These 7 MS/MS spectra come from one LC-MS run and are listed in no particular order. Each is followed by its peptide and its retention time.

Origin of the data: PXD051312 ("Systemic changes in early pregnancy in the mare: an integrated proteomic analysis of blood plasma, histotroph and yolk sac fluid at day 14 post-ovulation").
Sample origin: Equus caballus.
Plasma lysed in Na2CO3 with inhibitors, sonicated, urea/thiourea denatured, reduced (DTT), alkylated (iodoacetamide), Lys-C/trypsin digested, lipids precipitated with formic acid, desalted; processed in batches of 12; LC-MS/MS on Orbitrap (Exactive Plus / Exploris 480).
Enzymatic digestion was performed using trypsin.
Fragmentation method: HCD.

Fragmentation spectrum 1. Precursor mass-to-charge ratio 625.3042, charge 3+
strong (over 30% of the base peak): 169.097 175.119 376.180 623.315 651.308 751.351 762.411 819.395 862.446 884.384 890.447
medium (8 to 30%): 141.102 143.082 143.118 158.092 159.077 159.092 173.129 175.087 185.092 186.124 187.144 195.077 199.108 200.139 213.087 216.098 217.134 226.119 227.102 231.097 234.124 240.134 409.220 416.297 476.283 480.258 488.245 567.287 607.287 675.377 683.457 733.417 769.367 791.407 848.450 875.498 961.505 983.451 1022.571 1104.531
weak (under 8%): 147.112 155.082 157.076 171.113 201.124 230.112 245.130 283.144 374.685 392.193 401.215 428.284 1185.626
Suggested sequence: TQDNTEYFLSSGDKIR, probability 0.99
Marked peaks: y1 = 175.119, y7 = 762.411, y8 = 875.498, y1-NH3 = 158.092, y3-NH3++ = 200.139, y3 = 416.297, b2-NH3 = 213.087, y9 = 1022.571, y6 = 675.377, b2 = 230.112, y10 = 1185.626
Recorded at 61.9 min

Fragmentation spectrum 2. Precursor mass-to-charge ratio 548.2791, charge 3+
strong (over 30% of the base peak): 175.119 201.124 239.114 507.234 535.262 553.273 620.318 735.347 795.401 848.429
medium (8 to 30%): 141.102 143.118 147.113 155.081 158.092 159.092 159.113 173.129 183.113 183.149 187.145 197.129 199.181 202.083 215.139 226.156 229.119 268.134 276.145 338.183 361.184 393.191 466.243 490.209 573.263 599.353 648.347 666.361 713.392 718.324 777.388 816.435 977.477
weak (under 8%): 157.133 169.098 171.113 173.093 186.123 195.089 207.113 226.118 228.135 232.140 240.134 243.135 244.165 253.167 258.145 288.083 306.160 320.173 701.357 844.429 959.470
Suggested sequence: HTVQSLEIDLNSMR, probability 0.99
Marked peaks: y6 = 735.347, y5 = 620.318, y1 = 175.119, y4 = 507.234, b5-H2O = 535.262, int. TV = 201.124, y7 = 848.429, b5 = 553.273, b7 = 795.401, b2 = 239.114, b4 = 466.243, y8 = 977.477, b6-H2O = 648.347, b5-H2O++ = 268.134, y1-NH3 = 158.092, b6 = 666.361, int. LE-CO = 215.139, y4-NH3 = 490.209, int. TV-CO = 173.129, int. ID = 229.119, b3 = 338.183, y3 = 393.191, y6-NH3 = 718.324, int. TV-H2O = 183.113, b7-H2O = 777.388, int. NS = 202.083, int. LE = 243.135, y8-H2O = 959.470, b3-H2O = 320.173, int. VQ = 228.135, y2 = 306.160
Recorded at 73.6 min

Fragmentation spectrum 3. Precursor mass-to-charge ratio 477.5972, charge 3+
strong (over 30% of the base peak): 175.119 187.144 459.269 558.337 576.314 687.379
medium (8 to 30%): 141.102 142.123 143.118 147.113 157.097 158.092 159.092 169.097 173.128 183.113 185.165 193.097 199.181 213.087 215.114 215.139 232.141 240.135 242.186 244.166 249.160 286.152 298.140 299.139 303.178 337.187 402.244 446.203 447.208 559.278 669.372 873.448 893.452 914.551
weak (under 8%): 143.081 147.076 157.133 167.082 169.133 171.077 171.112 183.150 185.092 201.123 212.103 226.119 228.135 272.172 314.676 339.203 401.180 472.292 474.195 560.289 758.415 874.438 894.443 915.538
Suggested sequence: LKGYNPAEVGVAGR, probability 0.99
Marked peaks: y5 = 459.269, y7 = 687.379, y1 = 175.119, b5 = 576.314, y6 = 558.337, y3 = 303.178, y1-NH3 = 158.092, y4 = 402.244, y3-NH3 = 286.152, b8 = 873.448, y7-H2O = 669.372, int. YNPA = 446.203, int. VG = 157.097, int. PAE = 298.140, b6++ = 337.187, int. VA-CO = 143.118, y2-NH3 = 215.114, y2 = 232.141, b3-H2O++ = 141.102, int. PA = 169.097, b2 = 242.186, int. VA = 171.112, int. NP = 212.103, y8 = 758.415, int. GVA = 228.135
Recorded at 48.3 min

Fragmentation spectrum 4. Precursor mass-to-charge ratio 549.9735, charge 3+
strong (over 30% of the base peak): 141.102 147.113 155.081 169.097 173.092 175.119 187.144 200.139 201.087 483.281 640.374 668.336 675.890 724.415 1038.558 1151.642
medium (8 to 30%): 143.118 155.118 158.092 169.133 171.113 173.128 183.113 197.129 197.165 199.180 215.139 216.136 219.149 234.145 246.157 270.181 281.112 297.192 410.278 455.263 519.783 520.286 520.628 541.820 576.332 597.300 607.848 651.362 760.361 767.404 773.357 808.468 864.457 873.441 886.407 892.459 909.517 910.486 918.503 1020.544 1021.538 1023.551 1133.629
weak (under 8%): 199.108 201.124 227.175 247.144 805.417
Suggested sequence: AEPAKIETFRASLSK, probability 0.99
Marked peaks: a2 = 173.092, y9 = 1038.558, y10 = 1151.642, y11++ = 640.374, y13+++ = 483.281, y1 = 147.113, b2 = 201.087, y12++ = 675.890, y13++ = 724.415, y8 = 909.517, int. PAK = 297.192, y2 = 234.145, int. PAKI = 410.278, y9-NH3 = 1021.538, y9-H2O = 1020.544, y2-H2O = 216.136, y9++ = 519.783, y7 = 808.468, y10-H2O = 1133.629, y8++ = 455.263
Recorded at 50.0 min

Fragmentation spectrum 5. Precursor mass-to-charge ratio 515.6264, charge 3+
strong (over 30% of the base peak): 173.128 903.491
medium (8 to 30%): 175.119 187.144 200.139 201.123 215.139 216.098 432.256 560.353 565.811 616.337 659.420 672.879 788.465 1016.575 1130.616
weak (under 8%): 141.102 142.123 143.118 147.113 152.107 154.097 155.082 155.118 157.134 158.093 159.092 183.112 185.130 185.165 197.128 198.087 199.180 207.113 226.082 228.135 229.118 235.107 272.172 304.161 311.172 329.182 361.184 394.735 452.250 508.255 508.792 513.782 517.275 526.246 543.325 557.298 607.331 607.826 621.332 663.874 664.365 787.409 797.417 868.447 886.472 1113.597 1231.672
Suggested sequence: SLLTNLDEVKKER, probability 0.99
Marked peaks: a2 = 173.128, y7 = 903.491, y1 = 175.119, b2 = 201.123, y10++ = 616.337, int. TN = 216.098, y6 = 788.465, int. LT-CO = 187.144, y8 = 1016.575, y9++ = 565.811, y4 = 560.353, y11++ = 672.879, y3 = 432.256, y5 = 659.420, int. LT = 215.139, int. NL-CO = 200.139, y9 = 1130.616, y2 = 304.161, y8++ = 508.792, int. LTN-H2O = 311.172, y7++ = 452.250, y10-NH3++ = 607.826, int. LTN = 329.182, y9-NH3++ = 557.298, y11-NH3++ = 664.365, int. LT-H2O = 197.128, y1-NH3 = 158.093, int. TN-H2O = 198.087, int. NL = 228.135, b8-H2O = 868.447, y7-NH3 = 886.472, y10 = 1231.672, int. LD = 229.118, y11-H2O++ = 663.874, y6++ = 394.735, y10-H2O++ = 607.331, b2-H2O = 183.112, y4-NH3 = 543.325
Recorded at 55.7 min

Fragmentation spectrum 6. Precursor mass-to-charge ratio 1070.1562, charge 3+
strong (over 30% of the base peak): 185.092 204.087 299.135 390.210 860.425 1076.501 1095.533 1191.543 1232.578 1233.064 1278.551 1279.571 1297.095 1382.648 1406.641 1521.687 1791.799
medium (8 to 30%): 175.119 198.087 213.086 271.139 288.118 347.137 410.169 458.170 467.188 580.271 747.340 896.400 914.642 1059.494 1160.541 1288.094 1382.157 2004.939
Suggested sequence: GGTTEGLEGSMAINVGNVDKSDSELNNEGSAR, probability 0.99
Marked peaks: y10 = 1076.501, y12 = 1278.551, y13 = 1406.641, y17 = 1791.799, y24++ = 1232.578, y8 = 860.425, y25++ = 1297.095, y4 = 390.210, y14 = 1521.687, b26-H2O++ = 1279.571, b4-H2O = 299.135, y27++ iso1 = 1382.648, y11 = 1191.543, int. TEG = 288.118, y7 = 747.340, y22++ = 1160.541, b3-H2O = 198.087, y1 = 175.119, y27++ = 1382.157, y19 = 2004.939, y25-H2O++ = 1288.094, y20++ = 1059.494, y17++ = 896.400, int. GSMA = 347.137, int. NVG = 271.139
Recorded at 76.9 min

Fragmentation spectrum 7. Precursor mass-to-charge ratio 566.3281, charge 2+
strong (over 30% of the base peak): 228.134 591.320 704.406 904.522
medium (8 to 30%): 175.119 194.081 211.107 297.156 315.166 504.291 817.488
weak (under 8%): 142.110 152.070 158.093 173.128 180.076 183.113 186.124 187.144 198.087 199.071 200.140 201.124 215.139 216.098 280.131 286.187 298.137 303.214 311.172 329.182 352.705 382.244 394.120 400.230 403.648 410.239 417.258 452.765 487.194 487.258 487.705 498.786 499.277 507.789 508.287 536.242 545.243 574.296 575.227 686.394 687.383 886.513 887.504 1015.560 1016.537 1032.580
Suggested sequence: VQSILSSGGKR, probability 0.99
Marked peaks: y9 = 904.522, y7 = 704.406, y6 = 591.320, b2 = 228.134, y1 = 175.119, y8 = 817.488, b3-H2O = 297.156, b2-NH3 = 211.107, y5 = 504.291, b3 = 315.166, y10-H2O++ iso1 = 508.287, y10-H2O++ = 507.789, y10-NH3 = 1015.560, int. SI = 201.124, y4 = 417.258, int. QSI-H2O = 311.172, int. SI-CO = 173.128, int. QS-H2O = 198.087, y6-NH3 = 574.296, y4-NH3 = 400.230, y2 = 303.214, y9-H2O = 886.513, b4-H2O = 410.239, y7-NH3 = 687.383, y7-H2O = 686.394, int. QS = 216.098, a2 = 200.140, y9++ = 452.765, b3-NH3 = 298.137, int. SI-H2O = 183.113, y10 = 1032.580, int. QSI = 329.182, y7++ = 352.705, y1-NH3 = 158.093, y5-NH3 = 487.258, int. GK = 186.124, y2-NH3 = 286.187
Recorded at 30.1 min